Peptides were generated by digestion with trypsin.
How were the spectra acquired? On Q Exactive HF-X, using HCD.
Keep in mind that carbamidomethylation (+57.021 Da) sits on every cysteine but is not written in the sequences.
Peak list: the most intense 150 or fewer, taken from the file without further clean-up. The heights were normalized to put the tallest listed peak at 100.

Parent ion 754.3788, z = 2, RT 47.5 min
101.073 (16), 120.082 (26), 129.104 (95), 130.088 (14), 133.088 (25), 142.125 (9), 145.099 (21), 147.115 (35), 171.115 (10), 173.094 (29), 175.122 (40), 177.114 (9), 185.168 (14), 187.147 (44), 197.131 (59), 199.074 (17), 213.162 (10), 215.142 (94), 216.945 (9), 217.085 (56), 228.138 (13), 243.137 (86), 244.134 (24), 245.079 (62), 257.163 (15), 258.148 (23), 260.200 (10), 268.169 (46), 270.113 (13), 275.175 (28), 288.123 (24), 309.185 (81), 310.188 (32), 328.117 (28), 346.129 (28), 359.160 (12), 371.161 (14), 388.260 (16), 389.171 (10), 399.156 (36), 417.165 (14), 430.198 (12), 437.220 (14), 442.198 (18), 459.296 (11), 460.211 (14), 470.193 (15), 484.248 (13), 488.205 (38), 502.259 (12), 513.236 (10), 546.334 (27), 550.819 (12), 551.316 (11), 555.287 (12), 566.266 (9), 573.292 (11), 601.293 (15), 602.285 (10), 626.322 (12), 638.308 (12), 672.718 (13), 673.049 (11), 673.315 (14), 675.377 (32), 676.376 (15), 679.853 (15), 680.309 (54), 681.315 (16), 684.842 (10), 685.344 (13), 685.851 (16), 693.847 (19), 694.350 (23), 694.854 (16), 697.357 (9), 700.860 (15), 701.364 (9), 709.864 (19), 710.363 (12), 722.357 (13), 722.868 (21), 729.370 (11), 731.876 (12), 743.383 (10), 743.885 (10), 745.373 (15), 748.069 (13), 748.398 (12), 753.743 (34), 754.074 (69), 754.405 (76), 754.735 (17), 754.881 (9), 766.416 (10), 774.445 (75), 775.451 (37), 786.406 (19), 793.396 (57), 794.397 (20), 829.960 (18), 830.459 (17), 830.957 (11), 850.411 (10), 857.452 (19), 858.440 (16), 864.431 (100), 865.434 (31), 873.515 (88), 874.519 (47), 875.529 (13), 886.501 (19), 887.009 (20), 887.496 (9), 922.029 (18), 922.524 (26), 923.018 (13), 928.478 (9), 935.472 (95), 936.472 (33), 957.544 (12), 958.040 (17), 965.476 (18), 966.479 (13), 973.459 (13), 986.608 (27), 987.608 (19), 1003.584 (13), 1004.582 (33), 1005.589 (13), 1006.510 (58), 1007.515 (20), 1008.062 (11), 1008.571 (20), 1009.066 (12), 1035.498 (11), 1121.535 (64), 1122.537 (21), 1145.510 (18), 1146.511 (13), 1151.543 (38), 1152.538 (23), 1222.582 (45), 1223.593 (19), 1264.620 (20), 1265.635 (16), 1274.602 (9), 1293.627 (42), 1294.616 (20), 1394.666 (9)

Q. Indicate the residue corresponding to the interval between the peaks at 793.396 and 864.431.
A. The residue mass of alanine (A) is 71.037, which matches the gap of 71.035.

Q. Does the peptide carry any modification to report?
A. None to report.

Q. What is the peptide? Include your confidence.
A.
  LTATDAAAINEFDR (90%)

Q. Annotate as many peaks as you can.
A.
- immonium F, 120.082
- y1, 175.122
- a2, 187.147
- b2-H2O, 197.131
- b2, 215.142
- b3-H2O, 268.169
- int. ATD-H2O, 270.113
- int. ATD, 288.123
- int. ATDA, 359.160
- int. TATD, 389.171
- y3, 437.220
- b5-H2O, 484.248
- b5, 502.259
- b6-H2O, 555.287
- y4, 566.266
- b6, 573.292
- b7-H2O, 626.322
- y12-H2O^2+, 638.308
- y5, 680.309
- y5 isotope, 681.315
- b8-H2O, 697.357
- parent-H2O^2+, 745.373
- y6, 793.396
- y6 isotope, 794.397
- y7, 864.431
- y7 isotope, 865.434
- y8, 935.472
- y8 isotope, 936.472
- y9, 1006.510
- y9 isotope, 1007.515
- y10, 1121.535
- y10 isotope, 1122.537
- y11, 1222.582
- y11 isotope, 1223.593
- y12, 1293.627
- y13, 1394.666

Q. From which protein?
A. Small ribosomal subunit protein bS6 (rpsF, A0A2R8A4M3, Carnobacterium divergens), residues 68 to 81; the same sequence is also encoded elsewhere (other genes: 1).

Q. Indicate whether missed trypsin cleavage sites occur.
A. No site was missed.

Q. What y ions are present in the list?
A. y1, y3, y4, y5, y6, y7, y8, y9, y10, y11, y12 and y13.

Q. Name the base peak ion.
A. The signal at m/z 864.431 corresponds to y7, namely the last 7 residues (AINEFDR), charge 1+.